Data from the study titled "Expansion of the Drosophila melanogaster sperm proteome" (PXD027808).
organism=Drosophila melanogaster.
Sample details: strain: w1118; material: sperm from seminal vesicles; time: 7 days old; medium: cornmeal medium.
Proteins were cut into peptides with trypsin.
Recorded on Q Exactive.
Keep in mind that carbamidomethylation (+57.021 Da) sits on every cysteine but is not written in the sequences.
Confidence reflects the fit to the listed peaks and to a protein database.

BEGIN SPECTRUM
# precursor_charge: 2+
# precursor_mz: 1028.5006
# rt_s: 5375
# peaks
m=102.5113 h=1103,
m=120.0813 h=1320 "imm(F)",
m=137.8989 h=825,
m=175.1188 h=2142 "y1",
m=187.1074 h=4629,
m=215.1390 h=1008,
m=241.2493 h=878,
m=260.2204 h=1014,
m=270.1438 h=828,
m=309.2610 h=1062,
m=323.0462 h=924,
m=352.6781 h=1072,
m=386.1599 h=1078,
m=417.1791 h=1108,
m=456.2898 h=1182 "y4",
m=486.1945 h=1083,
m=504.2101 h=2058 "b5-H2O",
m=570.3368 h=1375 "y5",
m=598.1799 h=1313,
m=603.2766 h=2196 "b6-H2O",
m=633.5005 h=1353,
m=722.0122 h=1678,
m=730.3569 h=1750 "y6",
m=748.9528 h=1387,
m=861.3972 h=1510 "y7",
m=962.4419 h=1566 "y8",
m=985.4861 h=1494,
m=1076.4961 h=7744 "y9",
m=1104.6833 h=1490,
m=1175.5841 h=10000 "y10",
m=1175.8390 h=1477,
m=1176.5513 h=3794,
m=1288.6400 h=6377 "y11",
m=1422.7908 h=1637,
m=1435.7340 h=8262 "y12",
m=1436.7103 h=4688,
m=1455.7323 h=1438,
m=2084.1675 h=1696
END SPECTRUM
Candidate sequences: {"DFTTGVFIVNTMCNPALR": 0.99}
Molecular formula: C90H142N24O27S2
Calculated mass: 2054.9918 Da
Error: -2.5 ppm
Matched intensity: 54%
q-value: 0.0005
Source protein: Dynein heavy chain at 62B (Dhc62B, Q7KVA7)
Protein's organism: Drosophila melanogaster
Neutral mass: 2054.987 Da